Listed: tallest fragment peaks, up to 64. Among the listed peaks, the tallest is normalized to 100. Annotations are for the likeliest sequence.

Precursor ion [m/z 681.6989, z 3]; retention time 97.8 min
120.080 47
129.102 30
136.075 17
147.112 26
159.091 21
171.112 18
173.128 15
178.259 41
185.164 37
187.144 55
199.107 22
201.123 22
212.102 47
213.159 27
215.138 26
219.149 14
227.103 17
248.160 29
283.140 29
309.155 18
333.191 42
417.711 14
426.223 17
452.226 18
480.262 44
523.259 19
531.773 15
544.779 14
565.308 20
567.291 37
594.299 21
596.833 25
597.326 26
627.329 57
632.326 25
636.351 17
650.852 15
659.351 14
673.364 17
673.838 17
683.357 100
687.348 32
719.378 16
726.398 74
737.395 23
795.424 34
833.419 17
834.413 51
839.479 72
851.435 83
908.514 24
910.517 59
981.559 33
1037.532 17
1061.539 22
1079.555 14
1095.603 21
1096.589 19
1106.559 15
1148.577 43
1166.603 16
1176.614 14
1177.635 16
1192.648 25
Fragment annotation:
| m/z | ion |
|---|---|
| 120.080 | imm F |
| 129.102 | y1-H2O |
| 147.112 | y1 |
| 159.091 | imm W |
| 185.164 | internal IV-CO |
| 212.102 | internal NP |
| 213.159 | internal IV |
| 283.140 | internal PNA |
| 333.191 | y2 |
| 417.711 | b8-NH3 2+ |
| 426.223 | b8 2+ |
| 452.226 | b4 |
| 480.262 | y3 |
| 523.259 | b10-NH3 2+ |
| 531.773 | b10 2+ |
| 565.308 | b5 |
| 567.291 | b11 2+ |
| 594.299 | b12-NH3 2+ |
| 596.833 | y10 2+ |
| 627.329 | y4 |
| 636.351 | b6 |
| 659.351 | b13 2+ |
| 719.378 | b7-H2O |
| 726.398 | y5 |
| 737.395 | b7 |
| 833.419 | b8-H2O |
| 834.413 | b8-NH3 |
| 839.479 | y6 |
| 851.435 | b8 |
| 910.517 | y7 |
| 981.559 | y8 |
| 1095.603 | y9 |
| 1192.648 | y10 |
Ranked matches: {"KAHDIATNPNAAIVFFWK": "99%"}
Modified residues: none
Formula: C97H143N25O24
Error: +0.5 ppm
Intensity explained: 59%
Cleavages seen: 14 of 17
Order not fixed by the main ion series: K1-D4

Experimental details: The sample: organism: Saccharomyces cerevisiae. Protein digestion was performed with trypsin. Fragmented using HCD.